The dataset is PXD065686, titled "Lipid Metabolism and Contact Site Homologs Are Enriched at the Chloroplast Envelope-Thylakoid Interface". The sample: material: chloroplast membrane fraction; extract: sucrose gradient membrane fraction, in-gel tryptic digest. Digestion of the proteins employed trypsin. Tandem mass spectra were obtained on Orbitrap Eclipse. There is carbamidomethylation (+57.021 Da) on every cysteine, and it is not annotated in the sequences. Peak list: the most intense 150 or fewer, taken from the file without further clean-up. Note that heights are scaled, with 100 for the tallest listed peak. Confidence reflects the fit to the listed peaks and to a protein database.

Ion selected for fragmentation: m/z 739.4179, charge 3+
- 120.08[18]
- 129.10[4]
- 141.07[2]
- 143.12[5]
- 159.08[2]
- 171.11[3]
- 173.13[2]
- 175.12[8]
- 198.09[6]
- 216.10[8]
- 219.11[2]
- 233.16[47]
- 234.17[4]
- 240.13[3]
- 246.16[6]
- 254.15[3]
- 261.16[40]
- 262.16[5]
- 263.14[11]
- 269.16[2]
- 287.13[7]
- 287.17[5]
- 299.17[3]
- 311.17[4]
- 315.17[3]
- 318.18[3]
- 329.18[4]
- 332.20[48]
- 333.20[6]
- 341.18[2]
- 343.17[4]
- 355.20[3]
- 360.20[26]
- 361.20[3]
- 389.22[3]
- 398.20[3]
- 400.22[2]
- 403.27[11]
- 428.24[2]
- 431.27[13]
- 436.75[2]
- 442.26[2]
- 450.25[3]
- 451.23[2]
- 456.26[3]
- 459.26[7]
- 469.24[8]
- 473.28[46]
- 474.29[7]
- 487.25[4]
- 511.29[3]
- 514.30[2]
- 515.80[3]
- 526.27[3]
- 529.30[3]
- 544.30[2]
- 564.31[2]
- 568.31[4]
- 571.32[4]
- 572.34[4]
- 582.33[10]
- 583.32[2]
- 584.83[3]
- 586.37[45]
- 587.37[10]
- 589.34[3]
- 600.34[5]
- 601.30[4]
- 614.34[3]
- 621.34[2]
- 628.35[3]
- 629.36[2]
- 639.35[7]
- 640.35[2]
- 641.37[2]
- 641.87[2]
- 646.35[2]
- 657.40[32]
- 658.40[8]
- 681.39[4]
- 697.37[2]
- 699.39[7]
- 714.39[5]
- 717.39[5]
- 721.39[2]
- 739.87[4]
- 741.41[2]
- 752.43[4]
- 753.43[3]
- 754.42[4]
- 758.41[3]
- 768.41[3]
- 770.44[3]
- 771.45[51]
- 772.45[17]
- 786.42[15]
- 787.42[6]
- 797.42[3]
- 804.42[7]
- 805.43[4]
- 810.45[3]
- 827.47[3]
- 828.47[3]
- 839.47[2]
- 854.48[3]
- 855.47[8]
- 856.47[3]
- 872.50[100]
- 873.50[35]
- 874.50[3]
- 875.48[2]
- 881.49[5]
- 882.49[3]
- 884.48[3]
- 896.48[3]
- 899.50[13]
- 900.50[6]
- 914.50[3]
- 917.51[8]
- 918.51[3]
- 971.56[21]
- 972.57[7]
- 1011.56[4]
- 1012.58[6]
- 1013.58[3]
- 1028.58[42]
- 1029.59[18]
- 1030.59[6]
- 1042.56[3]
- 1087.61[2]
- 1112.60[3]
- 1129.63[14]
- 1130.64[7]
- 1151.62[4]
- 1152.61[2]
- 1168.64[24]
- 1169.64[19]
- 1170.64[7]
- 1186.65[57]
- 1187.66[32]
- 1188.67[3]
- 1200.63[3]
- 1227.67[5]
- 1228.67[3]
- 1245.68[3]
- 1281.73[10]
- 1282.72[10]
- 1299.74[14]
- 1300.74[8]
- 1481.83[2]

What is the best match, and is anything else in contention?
{"LFAVGTGASLIGTGVTNALINAR": "confident"}

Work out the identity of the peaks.
872.50: y8; 1186.65: y12; 771.45: y7; 332.20: b3; 233.16: a2; 473.28: y4; 586.37: y5; 1028.58: y10; 261.16: b2; 873.50: y8 isotope; 1187.66: y12 isotope; 657.40: y6; 360.20: y3; 1168.64: y12-18; 971.56: y9; 1169.64: y12-18 isotope; 120.08: immonium F; 1029.59: y10 isotope; 772.45: y7 isotope; 786.42: b9-18; 1299.74: y13; 1129.63: y11; 899.50: b10-18; 431.27: b4; 403.27: a4; 1281.73: y13-18; 587.37: y5 isotope; 1282.72: y13-18 isotope; 917.51: b10; 1300.74: y13 isotope; 855.47: y8-17; 175.12: y1; 658.40: y6 isotope; 216.10: internal TN; 972.57: y9 isotope; 699.39: b8-18; 287.13: internal TNA; 804.42: b9; 474.29: y4 isotope; 1170.64: y12-18 2nd isotope; 1130.64: y11 isotope; 246.16: y2; 1012.58: b11-18; 198.09: internal TN-18; 1030.59: y10 2nd isotope; 333.20: b3 isotope; 787.42: b9-18 isotope; 900.50: b10-18 isotope; 143.12: internal AV-28; 1227.67: b14-18; 262.16: b2 isotope; 717.39: b8; 1011.56: y10-17; 754.42: y7-17; 234.17: a2 isotope; 805.43: b9 isotope; 329.18: internal AVGT; 343.17: y3-17; 571.32: b6-18; 1112.60: y11-17; 318.18: internal FAV; 628.35: b7-18; 854.48: y8-18; 918.51: b10 isotope; 589.34: b6; 299.17: internal NAL; 1013.58: b11-18 isotope; 584.83: y12-18^2+; 315.17: internal VTN; 874.50: y8 2nd isotope; 1188.67: y12 2nd isotope; 856.47: y8-17 isotope; 171.11: internal AV; 456.26: y4-17; 884.48: y19-18^2+; 1245.68: b14; 1228.67: b14-18 isotope; 361.20: y3 isotope; 400.22: internal TNAL; 141.07: internal GT-18; 1087.61: b12; 641.37: y13-18^2+; 646.35: b7; 219.11: internal FA; 436.75: y8^2+; 159.08: internal GT; 641.87: y13-18^2+ isotope; 428.24: y8-17^2+